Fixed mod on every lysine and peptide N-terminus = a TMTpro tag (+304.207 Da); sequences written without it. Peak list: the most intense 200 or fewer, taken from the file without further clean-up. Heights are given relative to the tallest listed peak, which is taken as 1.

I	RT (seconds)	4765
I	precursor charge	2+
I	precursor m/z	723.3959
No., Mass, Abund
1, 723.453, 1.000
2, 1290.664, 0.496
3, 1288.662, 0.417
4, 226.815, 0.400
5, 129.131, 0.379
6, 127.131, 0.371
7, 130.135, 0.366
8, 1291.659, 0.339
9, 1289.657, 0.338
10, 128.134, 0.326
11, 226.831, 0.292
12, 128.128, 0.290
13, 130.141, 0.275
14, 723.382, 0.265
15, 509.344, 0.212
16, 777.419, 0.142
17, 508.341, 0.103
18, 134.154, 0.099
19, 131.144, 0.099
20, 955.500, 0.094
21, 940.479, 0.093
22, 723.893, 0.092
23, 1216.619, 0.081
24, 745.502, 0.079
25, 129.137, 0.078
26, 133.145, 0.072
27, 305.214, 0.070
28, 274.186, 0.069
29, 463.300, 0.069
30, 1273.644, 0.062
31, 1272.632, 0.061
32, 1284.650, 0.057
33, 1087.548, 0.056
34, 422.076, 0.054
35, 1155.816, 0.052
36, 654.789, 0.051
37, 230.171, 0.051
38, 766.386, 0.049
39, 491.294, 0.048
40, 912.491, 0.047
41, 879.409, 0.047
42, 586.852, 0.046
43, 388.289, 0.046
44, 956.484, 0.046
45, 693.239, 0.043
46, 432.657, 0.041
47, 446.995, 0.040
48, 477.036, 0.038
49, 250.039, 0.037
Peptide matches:
  WTANYFALR (0.98)
Chemical formula: C63[13C]7H101N15[15N]2O16; Calculated mass: 1444.7788 Da; Precursor mass error: -1.1 ppm; Matched intensity: 38%; Bond coverage: 4 of 8; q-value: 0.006
Interpreted peaks:
tag reporter	127.131
tag reporter	128.128
tag reporter	128.134
tag reporter	129.131
tag reporter	129.137
tag reporter	130.135
tag reporter	130.141
tag reporter	131.144
tag reporter	133.145
tag reporter	134.154
intact tag	305.214
a1	463.300
b1	491.294
y6-NH3	766.386
b4	777.419
a5	912.491
b5	940.479
y8	955.500
b6	1087.548

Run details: The protease here was trypsin. Acquisition instrument: Orbitrap Fusion Lumos.